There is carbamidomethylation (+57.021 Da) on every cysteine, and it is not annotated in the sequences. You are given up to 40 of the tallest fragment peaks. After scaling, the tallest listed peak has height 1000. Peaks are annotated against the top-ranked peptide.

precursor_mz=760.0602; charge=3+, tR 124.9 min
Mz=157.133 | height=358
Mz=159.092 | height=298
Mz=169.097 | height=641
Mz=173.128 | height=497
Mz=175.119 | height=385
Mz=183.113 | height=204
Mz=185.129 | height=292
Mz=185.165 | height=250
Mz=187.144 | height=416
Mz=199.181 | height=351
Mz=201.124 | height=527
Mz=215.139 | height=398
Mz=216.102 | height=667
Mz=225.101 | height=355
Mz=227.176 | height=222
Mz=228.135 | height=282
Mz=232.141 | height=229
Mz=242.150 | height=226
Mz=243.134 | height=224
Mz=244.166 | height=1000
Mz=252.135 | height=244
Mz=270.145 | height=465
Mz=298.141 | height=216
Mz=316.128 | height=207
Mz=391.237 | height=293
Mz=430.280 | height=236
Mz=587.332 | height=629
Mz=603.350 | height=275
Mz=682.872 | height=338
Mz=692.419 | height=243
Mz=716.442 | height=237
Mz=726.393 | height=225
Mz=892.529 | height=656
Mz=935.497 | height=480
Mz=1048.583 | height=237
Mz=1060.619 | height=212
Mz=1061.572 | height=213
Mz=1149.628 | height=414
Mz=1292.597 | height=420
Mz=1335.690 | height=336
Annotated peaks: y_2 at 244.166; y_12^2+ at 682.872; y_13^2+ at 726.393; b_2 at 316.128; immonium W at 159.092
Peptide: WEPATIESPQTHMALTLQPK
Confidence: 0.60
Next best: other (prob. 0.40)
Measured neutral mass: 2277.159 Da

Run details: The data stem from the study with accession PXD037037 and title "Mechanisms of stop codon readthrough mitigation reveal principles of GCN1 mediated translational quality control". Species listed for the study: Caenorhabditis elegans and Homo sapiens. Cleaved with trypsin. Measured on Q Exactive HF (HCD).